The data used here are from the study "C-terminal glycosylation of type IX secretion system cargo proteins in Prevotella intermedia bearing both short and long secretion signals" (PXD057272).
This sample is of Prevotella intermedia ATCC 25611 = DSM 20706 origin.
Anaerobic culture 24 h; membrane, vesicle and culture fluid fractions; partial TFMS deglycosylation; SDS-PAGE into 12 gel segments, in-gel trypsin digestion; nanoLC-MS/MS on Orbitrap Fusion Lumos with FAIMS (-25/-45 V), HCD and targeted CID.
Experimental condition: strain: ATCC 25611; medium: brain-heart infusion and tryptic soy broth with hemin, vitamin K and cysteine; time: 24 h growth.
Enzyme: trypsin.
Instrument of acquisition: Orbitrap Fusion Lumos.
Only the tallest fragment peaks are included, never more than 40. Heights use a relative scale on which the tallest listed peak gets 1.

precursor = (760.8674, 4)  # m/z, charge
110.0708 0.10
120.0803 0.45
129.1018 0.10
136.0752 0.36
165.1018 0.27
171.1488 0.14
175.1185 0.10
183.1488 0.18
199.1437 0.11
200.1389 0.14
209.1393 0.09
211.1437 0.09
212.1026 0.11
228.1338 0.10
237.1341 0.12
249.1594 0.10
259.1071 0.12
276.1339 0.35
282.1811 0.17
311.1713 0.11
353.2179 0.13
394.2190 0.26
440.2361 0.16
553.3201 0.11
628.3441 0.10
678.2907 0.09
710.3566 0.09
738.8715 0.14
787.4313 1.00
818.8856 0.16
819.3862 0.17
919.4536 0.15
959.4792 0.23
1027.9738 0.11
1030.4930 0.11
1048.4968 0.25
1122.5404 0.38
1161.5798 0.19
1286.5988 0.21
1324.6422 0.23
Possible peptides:
1. FQPIAAPNVGM[+15.9949]YVC[+57.0215]GPTVYGDPHLGHAR (confidence 85%)
Calculated monoisotopic mass: 3039.4484 Da
Precursor error: -2.6 ppm
Explained intensity: 68%
Bond coverage: 11 of 27
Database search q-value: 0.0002
Protein match: Cysteine--tRNA ligase (cysS, A0A2D3LIE1)
Position in protein: 17-44
Species: Prevotella intermedia
Marked peaks: 110.0708: immonium H, 120.0803: immonium F, 136.0752: immonium Y, 175.1185: y1, 183.1488: int(PI-CO), 211.1437: int(PI), 212.1026: int(PN), 259.1071: b2-NH3, 276.1339: b2, 282.1811: int(PIA), 311.1713: int(PNV), 353.2179: int(PIAA), 394.2190: y7++, 440.2361: y4, 553.3201: y5, 628.3441: b6, 678.2907: int(PNVGM[+15.9949]Y), 710.3566: y13++, 738.8715: y14++, 787.4313: y7, 818.8856: y15++, 819.3862: y15++ 13C, 959.4792: y9, 1122.5404: y10